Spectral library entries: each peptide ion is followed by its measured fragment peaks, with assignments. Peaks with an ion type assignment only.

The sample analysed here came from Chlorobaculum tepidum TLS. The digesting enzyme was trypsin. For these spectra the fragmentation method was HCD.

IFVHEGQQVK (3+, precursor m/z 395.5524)
413.215/100 y7(2+),
688.362/71 y6,
559.320/44 y5,
825.420/43 y7,
384.203/30 int FVH,
233.165/23 a2,
314.146/20 int GQQ,
452.189/19 int HEGQ,
246.181/18 y2,
297.120/17 int EGQ-H2O,
443.189/12 int EGQQ,
670.351/11 y6-H2O,
357.214/10 y3-NH3,
513.247/9 int FVHE,
315.130/8 int EGQ,
462.748/8 y8(2+),
356.230/8 y3-H2O,
536.282/7 y9(2+),
374.240/6 y3,
404.701/5 y7-NH3(2+),
261.159/4 b2,
807.409/4 y7-H2O,
808.395/4 y7-NH3
Posterior probability: 99%

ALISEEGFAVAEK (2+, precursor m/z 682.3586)
1066.506/100 y10,
185.128/44 b2,
721.388/32 y7,
850.431/27 y8,
979.473/27 y9,
347.193/27 y3,
1179.590/24 y11,
446.261/16 y4,
517.299/14 y5,
201.123/11 int IS,
298.212/10 b3,
217.082/10 int SE,
961.463/6 y9-H2O,
664.366/6 y6,
1048.494/5 y10-H2O,
258.144/5 y2-H2O,
276.156/5 y2,
201.087/5 int AE,
832.420/5 y8-H2O,
183.112/5 int IS-H2O,
276.134/5 int GFA,
199.180/5 int LI-CO,
405.176/4 int EGFA,
346.125/3 int SEE,
334.139/3 int EGF,
385.246/3 b4,
227.175/3 int LI,
375.203/3 int GFAV,
330.166/3 y3-NH3
Posterior probability: 99%

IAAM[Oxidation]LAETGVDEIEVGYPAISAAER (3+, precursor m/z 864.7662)
814.443/100 y8,
1034.527/60 y10,
1262.642/27 y12,
1217.565/20 b12,
977.508/18 y9,
1133.595/15 y11,
874.427/14 b9,
533.268/13 y5,
973.497/13 b10,
646.352/12 y6,
245.077/10 int DE,
243.134/9 int EI,
716.360/9 b7,
282.182/9 int PAI,
225.123/8 int EI-H2O,
407.725/8 y8(2+),
185.128/8 b2
Posterior probability: 99%

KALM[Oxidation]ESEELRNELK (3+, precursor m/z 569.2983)
723.849/100 b12(2+),
260.197/83 y2,
757.396/74 y13-CH4SO(2+),
789.396/55 y13(2+),
721.878/53 y12-CH4SO(2+),
547.966/53 prec-CH4SO(3+),
665.837/52 y11-CH4SO(2+) M+1,
665.335/42 y11-CH4SO(2+),
386.738/38 y6(2+),
563.622/37 prec-NH3(3+),
753.876/34 y12(2+),
780.389/29 b13(2+),
1117.581/28 y9,
1246.625/26 y10,
623.819/25 y10(2+),
697.336/23 y11(2+),
715.338/22 b12-NH3(2+),
183.113/22 b2-NH3,
1030.549/20 y8,
559.298/20 y9(2+),
200.139/17 b2,
396.260/17 b4-CH4SO,
772.466/17 y6,
513.279/17 int ELRN,
714.848/14 b12-H2O(2+),
934.417/14 b8,
1229.607/12 y10-NH3,
313.224/12 b3
Posterior probability: 99%

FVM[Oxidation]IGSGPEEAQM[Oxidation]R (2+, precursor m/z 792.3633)
1013.465/100 y10-CH4SO,
394.180/59 b3,
1126.549/54 y11-CH4SO,
1077.464/53 y10,
869.412/37 y8-CH4SO,
956.444/37 y9-CH4SO,
247.144/33 b2,
219.149/31 a2,
812.390/26 y7-CH4SO,
933.410/20 y8,
1020.442/19 y9,
876.389/18 y7,
1190.548/17 y11,
457.253/11 y4-CH4SO,
586.295/10 y5-CH4SO,
521.250/9 y4,
1273.584/9 y12-CH4SO,
318.149/8 int M[Oxidation]IG,
330.182/7 b3-CH4SO,
650.294/6 y5,
1059.453/5 y10-H2O,
322.155/5 y2
Posterior probability: 99%